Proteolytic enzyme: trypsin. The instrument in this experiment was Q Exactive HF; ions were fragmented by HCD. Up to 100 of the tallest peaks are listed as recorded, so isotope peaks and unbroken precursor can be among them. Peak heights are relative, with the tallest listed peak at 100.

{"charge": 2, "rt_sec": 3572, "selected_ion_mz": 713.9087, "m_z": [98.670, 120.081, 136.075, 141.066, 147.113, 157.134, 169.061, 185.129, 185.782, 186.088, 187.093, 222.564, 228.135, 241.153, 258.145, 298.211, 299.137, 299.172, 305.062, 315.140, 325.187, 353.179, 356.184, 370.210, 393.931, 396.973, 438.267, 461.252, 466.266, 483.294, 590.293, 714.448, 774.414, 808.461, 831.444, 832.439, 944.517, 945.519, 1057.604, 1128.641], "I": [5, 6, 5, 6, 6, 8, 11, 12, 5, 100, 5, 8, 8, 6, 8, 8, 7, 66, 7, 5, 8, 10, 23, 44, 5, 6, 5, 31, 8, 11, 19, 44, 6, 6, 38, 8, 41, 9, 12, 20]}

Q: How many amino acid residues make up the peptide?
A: It contains 13 residues.

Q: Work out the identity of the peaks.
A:
147.113  y1
461.252  y3
590.293  y4
774.414  y6
831.444  y7
944.517  y8
1057.604  y9
1128.641  y10
186.088  b2
299.172  b3
370.210  b4
483.294  b5
258.145  y2-NH3
169.061  b2-NH3
353.179  b4-NH3
466.266  b5-NH3
157.134  internal IA-CO
185.129  internal IA
228.135  internal NI
298.211  internal IAI
187.093  b2 13C
945.519  y8 13C

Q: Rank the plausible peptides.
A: ANIAILGAIEWQK, 99%